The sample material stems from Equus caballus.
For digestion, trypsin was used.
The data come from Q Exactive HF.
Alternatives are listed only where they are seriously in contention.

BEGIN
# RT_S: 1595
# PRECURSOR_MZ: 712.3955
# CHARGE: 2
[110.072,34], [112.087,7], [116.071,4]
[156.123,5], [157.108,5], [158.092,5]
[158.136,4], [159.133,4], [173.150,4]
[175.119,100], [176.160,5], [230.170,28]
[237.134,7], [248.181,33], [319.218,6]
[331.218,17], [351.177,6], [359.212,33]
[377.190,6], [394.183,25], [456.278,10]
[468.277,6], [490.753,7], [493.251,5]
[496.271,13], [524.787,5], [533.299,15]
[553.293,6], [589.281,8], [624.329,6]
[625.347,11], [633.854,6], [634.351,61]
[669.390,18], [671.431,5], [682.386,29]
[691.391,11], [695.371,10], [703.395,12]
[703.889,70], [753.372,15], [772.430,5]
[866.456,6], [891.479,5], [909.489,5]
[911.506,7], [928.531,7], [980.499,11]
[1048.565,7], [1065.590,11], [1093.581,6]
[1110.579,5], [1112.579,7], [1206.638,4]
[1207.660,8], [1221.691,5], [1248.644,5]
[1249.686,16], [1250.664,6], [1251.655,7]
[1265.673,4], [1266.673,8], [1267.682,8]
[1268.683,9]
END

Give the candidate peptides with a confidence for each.
(+229.16)-EHGAELNLRR (99%)

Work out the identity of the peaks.
110.072 -> imm(H) | 112.087 -> imm(R-NH3) | 157.108 -> y1-H2O | 158.092 -> y1-NH3 | 175.119 -> y1 | 230.170 -> tag ion | 331.218 -> y2 | 359.212 -> b1 | 377.190 -> b5^2+ | 468.277 -> a2 | 490.753 -> b7^2+ | 496.271 -> b2 | 524.787 -> y9-NH3^2+ | 533.299 -> y9^2+ | 553.293 -> b3 | 624.329 -> b4 | 625.347 -> b9^2+ | 671.431 -> y5 | 703.395 -> p-H2O^2+ | 703.889 -> p-NH3^2+ | 753.372 -> b5 | 866.456 -> b6 | 911.506 -> y8-NH3 | 928.531 -> y8 | 980.499 -> b7 | 1048.565 -> y9-NH3 | 1065.590 -> y9 | 1093.581 -> b8 | 1221.691 -> a9 | 1249.686 -> b9

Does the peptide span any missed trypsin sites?
1, after R9.

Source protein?
Glucose-6-phosphate isomerase (GPI, A0A9L0SXU9), residues 107 to 116.

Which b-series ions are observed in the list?
b1, b2, b3, b4, b5, b6, b7, b8 and b9.

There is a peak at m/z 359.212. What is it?
The ion b1 gives the peak at m/z 359.212; it corresponds to the first residue (E), charge 1+.